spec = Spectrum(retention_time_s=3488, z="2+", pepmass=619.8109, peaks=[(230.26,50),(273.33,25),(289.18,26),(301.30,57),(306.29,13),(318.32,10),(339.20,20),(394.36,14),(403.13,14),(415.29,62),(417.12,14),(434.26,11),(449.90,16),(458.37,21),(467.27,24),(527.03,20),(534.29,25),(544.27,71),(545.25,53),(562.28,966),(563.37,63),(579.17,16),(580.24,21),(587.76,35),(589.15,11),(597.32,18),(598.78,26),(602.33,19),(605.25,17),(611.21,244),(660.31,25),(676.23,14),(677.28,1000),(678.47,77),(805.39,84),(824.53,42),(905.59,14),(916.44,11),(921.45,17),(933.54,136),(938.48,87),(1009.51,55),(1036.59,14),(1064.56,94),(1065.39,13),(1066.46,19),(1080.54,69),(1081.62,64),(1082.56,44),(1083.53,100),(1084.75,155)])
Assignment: (+229.16)-ANFDQQMR
Match probability: 0.99
Modified residues: a TMT 6/10/11-plex tag on the N-terminus
Formula: C49[13C]4H84N15[15N]O16S
Bonds covered: 6 of 7
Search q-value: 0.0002
From protein: Cytosolic iron-sulfur protein assembly protein CIAO1 homolog (PAPYR_1294, A0ABQ8USK4)
Observed mass: 1237.607 Da
Stretches of unproven order: D4-Q5
Peak assignments:
mz,ion
677.28,y(5)
824.53,y(6)
938.48,y(7)
301.30,b(1)
415.29,b(2)
805.39,b(5)
933.54,b(6)
1064.56,b(7)
289.18,y(2)-NH3
273.33,a(1)
534.29,a(3)
562.28,y(4) or b(3)
678.47,y(5) 13C
1065.39,b(7) 13C

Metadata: Taxon: Paratrimastix pyriformis. Cleaved with trypsin. Spectra were acquired by CID fragmentation; the instrument was Orbitrap Fusion. Fragment m/z values are accurate only to about 0.5.